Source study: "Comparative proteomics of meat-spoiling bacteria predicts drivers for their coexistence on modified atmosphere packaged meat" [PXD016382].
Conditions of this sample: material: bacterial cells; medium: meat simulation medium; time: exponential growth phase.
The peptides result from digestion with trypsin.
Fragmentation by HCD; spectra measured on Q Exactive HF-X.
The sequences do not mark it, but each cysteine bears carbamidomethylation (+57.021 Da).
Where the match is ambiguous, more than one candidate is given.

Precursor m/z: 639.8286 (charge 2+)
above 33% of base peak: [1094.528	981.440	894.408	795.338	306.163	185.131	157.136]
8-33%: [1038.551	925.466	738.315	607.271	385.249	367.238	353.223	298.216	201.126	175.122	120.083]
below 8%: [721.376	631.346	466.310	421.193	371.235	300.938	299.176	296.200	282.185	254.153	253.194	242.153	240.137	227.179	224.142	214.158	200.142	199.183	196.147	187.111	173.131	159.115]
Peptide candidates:
  ALLSVGMWDMR (confident)
PTMs: none
Precursor error: +13.0 ppm
Cleavages seen: 9 of 10
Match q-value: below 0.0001
Neutral mass: 1277.643 Da
Residues the ladder does not order: A1-L2
Matched peaks: y1 at 175.122, y2 at 306.163, y3 at 421.193, y4 at 607.271, y5 at 738.315, y6 at 795.338, y7 at 894.408, y8 at 981.440, y9 at 1094.528, b2 at 185.131, b3 at 298.216, b4 at 385.249, b4-H2O at 367.238, b5-H2O at 466.310, a2 at 157.136, internal-SV-CO at 159.115, internal-LS-CO at 173.131, internal-SV at 187.111, internal-LL-CO at 199.183, internal-LS at 201.126, internal-LL at 227.179